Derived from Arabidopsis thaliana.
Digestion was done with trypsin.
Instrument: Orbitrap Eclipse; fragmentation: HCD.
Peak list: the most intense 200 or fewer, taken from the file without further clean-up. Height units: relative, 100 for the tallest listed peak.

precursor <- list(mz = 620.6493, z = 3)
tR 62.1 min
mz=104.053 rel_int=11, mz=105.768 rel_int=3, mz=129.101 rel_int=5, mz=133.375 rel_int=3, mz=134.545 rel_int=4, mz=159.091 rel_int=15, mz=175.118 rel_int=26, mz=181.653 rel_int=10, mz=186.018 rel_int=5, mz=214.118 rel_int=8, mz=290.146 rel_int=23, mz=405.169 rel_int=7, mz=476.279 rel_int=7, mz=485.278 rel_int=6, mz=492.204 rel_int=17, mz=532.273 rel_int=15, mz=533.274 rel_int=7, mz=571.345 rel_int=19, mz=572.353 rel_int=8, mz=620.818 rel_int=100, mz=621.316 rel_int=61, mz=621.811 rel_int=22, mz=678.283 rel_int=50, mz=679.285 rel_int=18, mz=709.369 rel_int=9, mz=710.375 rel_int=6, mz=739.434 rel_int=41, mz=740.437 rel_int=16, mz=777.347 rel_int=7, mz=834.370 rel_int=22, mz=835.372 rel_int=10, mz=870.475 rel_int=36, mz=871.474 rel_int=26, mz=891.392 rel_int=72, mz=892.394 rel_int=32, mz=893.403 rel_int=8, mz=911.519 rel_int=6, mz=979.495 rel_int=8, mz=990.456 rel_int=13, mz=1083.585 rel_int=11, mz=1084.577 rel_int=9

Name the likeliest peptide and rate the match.
KLESLPAMVGGVWSDDR
Posterior probability: 0.99

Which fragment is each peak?
175.12 y1, 290.15 y2, 405.17 y3, 492.20 y4, 678.28 y5, 777.35 y6, 834.37 y7, 891.39 y8, 990.46 y9, 571.35 b5, 739.43 b7, 870.48 b8, 485.28 b9++, 1083.59 b11, 214.12 int VGG, 104.05 Imm-M, 159.09 Imm-W, 572.35 b5 M+1, 679.29 y5 M+1, 740.44 b7 M+1, 835.37 y7 M+1, 871.47 b8 M+1, 892.39 y8 M+1, 893.40 y8 M+2

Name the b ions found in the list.
b5, b7, b8, b9 and b11.

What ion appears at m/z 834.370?
m/z 834.370 is y7: the last 7 residues (GVWSDDR), charge 1+.